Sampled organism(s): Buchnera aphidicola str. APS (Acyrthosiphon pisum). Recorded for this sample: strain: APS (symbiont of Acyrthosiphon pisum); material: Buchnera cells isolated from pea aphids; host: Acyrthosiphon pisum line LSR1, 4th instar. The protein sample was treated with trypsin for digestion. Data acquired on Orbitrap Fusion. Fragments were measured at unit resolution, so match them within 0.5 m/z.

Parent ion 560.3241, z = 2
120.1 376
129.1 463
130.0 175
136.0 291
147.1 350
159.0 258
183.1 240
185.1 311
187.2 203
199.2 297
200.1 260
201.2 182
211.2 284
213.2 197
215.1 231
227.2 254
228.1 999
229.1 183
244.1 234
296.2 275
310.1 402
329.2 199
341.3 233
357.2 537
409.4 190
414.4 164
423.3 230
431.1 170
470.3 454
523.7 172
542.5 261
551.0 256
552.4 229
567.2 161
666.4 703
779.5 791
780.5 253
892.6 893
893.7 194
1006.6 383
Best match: INIINEIYK
Confidence in the match: 99%
Next best: none close
Mods: none
Chemical formula: C52H86N12O15
Calculated mass: 1118.6336 Da
Error: +0.1 ppm
Explained intensity: 52%
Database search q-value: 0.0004
Source protein: RutC family protein BU371 (BU371, P57452)
Residues: 84-92
Measured neutral mass: 1118.634 Da
Order taken from the database: none
Peak assignments: 129.1 y1-H2O+, 136.0 imm(Y), 147.1 y1+, 211.2 b2-NH3+, 228.1 b2+, 310.1 y2+, 341.3 b3+, 423.3 y3+, 552.4 y4+, 666.4 y5+, 779.5 y6+, 780.5 y6+ isotope, 892.6 y7+, 893.7 y7+ isotope, 1006.6 y8+